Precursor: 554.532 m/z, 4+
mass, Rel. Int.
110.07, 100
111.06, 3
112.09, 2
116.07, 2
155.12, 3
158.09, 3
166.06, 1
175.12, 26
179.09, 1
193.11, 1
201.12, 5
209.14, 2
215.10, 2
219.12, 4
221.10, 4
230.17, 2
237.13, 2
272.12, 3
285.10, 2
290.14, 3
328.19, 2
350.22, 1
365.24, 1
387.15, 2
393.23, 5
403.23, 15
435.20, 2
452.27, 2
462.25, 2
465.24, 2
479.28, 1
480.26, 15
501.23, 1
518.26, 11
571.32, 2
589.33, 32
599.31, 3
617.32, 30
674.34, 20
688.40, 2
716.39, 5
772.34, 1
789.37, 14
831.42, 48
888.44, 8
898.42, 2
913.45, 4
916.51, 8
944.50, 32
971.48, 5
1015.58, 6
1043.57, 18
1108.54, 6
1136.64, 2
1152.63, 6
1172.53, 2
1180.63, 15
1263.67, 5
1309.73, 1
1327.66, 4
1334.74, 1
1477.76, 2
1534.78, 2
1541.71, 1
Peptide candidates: {"(tmt)-YSHVDLVHM(ox)VDGVDIDR": "confident"}
Elemental formula: C93[13C]4H152N25[15N]O31S; From protein: serine--tRNA ligase (NEMVEDRAFT_v1g239510, A7RN37); Taxon: Nematostella vectensis; Neutral mass: 2214.099 Da; Residues the ladder does not order: G12-V13
Annotated peaks:
110.07: immonium H
112.09: immonium R-NH3
158.09: y1-NH3
175.12: y1
209.14: internal-HV-CO
215.10: internal-VD
230.17: intact tag
237.13: internal-HV
272.12: internal-VDG
285.10: internal-HM(ox)
290.14: y2
328.19: internal-VDL
350.22: internal-LVH
365.24: a1
387.15: internal-DGVD
393.23: b1
403.23: y3
452.27: a2
462.25: b2-H2O
465.24: internal-HVDL
480.26: b2
501.23: y4-NH3
518.26: y4
589.33: a3
599.31: b3-H2O
617.32: b3
674.34: y6
688.40: a4
716.39: b4
772.34: y7-NH3
789.37: y7
831.42: b5
888.44: y8
916.51: a6
944.50: b6
971.48: y9-CH4SO
1015.58: a7
1043.57: b7
1108.54: y10-CH4SO
1152.63: a8
1172.53: y10
1180.63: b8
1263.67: b9-CH4SO
1327.66: b9
1477.76: b11-CH4SO
1534.78: y14-CH4SO

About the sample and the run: The sample was obtained from Nematostella vectensis. Recorded for this sample: material: decellularized mesoglea (extracellular matrix). The proteins were cleaved with trypsin. Spectrometer: Q Exactive.